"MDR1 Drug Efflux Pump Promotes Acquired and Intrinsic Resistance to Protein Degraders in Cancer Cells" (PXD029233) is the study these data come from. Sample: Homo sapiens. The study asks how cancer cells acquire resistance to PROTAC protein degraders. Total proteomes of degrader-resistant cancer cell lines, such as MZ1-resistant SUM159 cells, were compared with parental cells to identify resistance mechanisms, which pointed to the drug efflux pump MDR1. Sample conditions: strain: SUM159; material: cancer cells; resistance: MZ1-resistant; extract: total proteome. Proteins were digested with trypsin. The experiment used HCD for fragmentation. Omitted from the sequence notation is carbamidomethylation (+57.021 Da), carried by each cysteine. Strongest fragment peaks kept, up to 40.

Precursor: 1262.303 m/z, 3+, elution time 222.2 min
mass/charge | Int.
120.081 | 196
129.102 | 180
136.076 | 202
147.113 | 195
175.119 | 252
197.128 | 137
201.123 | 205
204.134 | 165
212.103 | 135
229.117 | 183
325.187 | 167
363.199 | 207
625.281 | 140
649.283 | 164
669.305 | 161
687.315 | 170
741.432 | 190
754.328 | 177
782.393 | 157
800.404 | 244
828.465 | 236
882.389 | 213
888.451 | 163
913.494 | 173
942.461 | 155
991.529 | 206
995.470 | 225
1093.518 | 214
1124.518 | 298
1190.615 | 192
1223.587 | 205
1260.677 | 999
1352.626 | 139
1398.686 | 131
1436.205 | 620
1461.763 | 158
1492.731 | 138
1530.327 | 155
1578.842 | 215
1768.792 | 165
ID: LSELEDLLPSRPEVPNIIGETEEVELQEFDSTR via the M+1 peak [fairly confident]
Matched intensity: 57%; Bond coverage: 14 of 32; Order taken from the database: L1-S2, E3-D6, P9-V14, P15-I18, G19-E22, E28-D30, S31-T32
Interpreted peaks: 120.081 = F immonium; 175.119 = y1; 197.128 = int. VP; 201.123 = b2; 212.103 = int. PN; 229.117 = int. DL; 325.187 = int. PNI; 363.199 = y3; 669.305 = b6-H2O; 687.315 = b6; 754.328 = y6; 782.393 = b7-H2O; 800.404 = b7; 882.389 = y7; 913.494 = b8; 995.470 = y8; 1124.518 = y9; 1223.587 = y10; 1352.626 = y11; 1436.205 = y25 2+; 1461.763 = b13-H2O; 1492.731 = y26 2+; 1578.842 = b14; 1768.792 = y15